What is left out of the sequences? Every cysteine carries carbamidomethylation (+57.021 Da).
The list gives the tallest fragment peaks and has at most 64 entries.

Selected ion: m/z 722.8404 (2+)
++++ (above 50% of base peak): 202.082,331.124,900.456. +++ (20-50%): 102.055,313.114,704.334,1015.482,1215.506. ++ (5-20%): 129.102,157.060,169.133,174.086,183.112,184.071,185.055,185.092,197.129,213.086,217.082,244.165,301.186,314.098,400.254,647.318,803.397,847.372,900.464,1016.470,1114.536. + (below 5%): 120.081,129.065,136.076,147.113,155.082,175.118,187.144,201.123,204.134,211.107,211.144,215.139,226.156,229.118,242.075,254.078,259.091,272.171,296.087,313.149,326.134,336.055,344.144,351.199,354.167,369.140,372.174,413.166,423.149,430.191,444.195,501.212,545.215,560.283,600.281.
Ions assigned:
  147.113 y1 +K
  244.165 y2 +P
  301.186 y3 +G
  400.254 y4 +V
  560.283 y5 +C
  647.318 y6 +S
  704.334 y7 +G
  803.397 y8 +V
  900.464 y9 +P
  1015.482 y10 +D
  202.082 b2 +NS
  331.124 b3 +E
  430.191 b4 +V
  545.215 b5 +D
  129.102 y1-H2O
  226.156 y2-H2O
  184.071 b2-H2O
  185.055 b2-NH3
  313.114 b3-H2O
  314.098 b3-NH3
  413.166 b4-NH3
  174.086 a2
  155.082 GP internal
  169.133 PV-CO internal
  185.092 DP-CO internal
  197.129 PV internal
  201.123 EV-CO internal
  211.107 EV-H2O internal
  213.086 DP internal
  217.082 SE internal
  229.118 EV internal
  326.134 EVD-H2O internal
  344.144 EVD internal
  501.212 PVGSC internal
  600.281 PVGSCV internal
  102.055 imm E
ID: NSEVDPVGSCVGPK
Match confidence: secure, 99%
Other contenders: none in contention
Modified residues: only the fixed ones
Intensity explained: 65%

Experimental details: Protein cleavage by trypsin. The spectra were recorded on Q Exactive. Peaks come from MaxQuant's processed lists, in which most multiply charged fragments are given as 1+.